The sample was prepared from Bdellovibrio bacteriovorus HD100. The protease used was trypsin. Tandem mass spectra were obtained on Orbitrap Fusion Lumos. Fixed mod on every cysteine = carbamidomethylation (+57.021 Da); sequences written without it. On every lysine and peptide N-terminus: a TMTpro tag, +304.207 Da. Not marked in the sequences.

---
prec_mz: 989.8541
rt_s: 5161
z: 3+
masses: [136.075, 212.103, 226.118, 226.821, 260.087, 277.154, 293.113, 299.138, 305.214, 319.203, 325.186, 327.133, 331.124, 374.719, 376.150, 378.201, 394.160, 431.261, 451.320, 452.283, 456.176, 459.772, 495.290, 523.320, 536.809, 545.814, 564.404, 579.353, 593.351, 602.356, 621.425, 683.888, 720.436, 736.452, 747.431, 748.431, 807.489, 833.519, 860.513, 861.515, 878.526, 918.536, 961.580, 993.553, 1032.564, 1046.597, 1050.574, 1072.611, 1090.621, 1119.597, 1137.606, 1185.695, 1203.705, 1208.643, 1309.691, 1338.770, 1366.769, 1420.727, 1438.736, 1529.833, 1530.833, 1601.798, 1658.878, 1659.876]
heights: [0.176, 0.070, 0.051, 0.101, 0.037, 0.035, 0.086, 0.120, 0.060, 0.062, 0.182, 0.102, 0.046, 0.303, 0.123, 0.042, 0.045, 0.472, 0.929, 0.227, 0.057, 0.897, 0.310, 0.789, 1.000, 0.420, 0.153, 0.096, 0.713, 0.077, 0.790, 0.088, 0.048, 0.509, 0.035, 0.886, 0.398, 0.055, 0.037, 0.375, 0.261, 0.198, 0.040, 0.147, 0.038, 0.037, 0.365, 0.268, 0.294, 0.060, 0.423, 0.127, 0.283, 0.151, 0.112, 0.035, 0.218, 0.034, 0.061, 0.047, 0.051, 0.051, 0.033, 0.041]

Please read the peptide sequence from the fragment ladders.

The 3+ precursor at m/z 989.8541 corresponds to a neutral mass of 2966.540 Da.

y fragments, read from the C-terminus, starting with one water and one proton (19.018):
y1 451.320: +432.302 = K(+304.21)
y2 564.404: +113.084 = L/I
y3 621.425: +57.021 = G
y4 736.452: +115.027 = D
y5 807.489: +71.037 = A
y6 878.526: +71.037 = A
y7 993.553: +115.027 = D
y8 1050.574: +57.021 = G
y9 1137.606: +87.032 = S
y10 1208.643: +71.037 = A
y11 1309.691: +101.048 = T
y12 1438.736: +129.045 = E
y13 1601.798: +163.062 = Y
Step from the last y ion to MH+: 1365.75 = unidentified residues

b series from the N-terminal end, starting value H+ (1.007):
b1 452.283: +451.276 = F with the terminal +304.21
b2 523.320: +71.037 = A
b4 748.431: +225.111 = a mass that would fit P + Q
b5 861.515: +113.084 = L/I
b6 918.536: +57.021 = G
b8 1090.621: +172.085 = a mass that would fit A + T
b9 1203.705: +113.084 = L/I
b10 1366.769: +163.064 = Y
b11 1529.833: +163.064 = Y
b12 1658.878: +129.045 = E

So far the sequence reads FA{225.111}LG{172.085}LYYETASGDAADGLK, with masses in place of the unread parts. Each L may be isoleucine.

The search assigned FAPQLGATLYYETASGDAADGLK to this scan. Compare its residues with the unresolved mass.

Gap 225.111 -> PQ (225.111)
Gap 172.085 -> AT (172.085)
The whole peptide comes to 2966.552 Da, against 2966.540 measured.

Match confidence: very high
Fragment ions:
136.075 immonium Y
226.118 internal-PQ
260.087 internal-SGD
277.154 internal-LY
293.113 internal-YE
299.138 internal-YY-CO
305.214 intact tag
327.133 internal-YY
331.124 internal-ASGD
376.150 internal-YET-H2O
378.201 internal-TLY
394.160 internal-YET
451.320 y1
452.283 b1
456.176 internal-YYE
523.320 b2
564.404 y2
602.356 b3-H2O
621.425 y3
720.436 a4
736.452 y4
748.431 b4
807.489 y5
833.519 a5
860.513 y6-H2O
861.515 b5
878.526 y6
918.536 b6
993.553 y7
1032.564 y8-H2O
1050.574 y8
1072.611 b8-H2O
1090.621 b8
1119.597 y9-H2O
1137.606 y9
1185.695 b9-H2O
1203.705 b9
1208.643 y10
1309.691 y11
1338.770 a10
1366.769 b10
1420.727 y12-H2O
1438.736 y12
1529.833 b11
1530.833 b11+i
1601.798 y13
1658.878 b12
1659.876 b12+i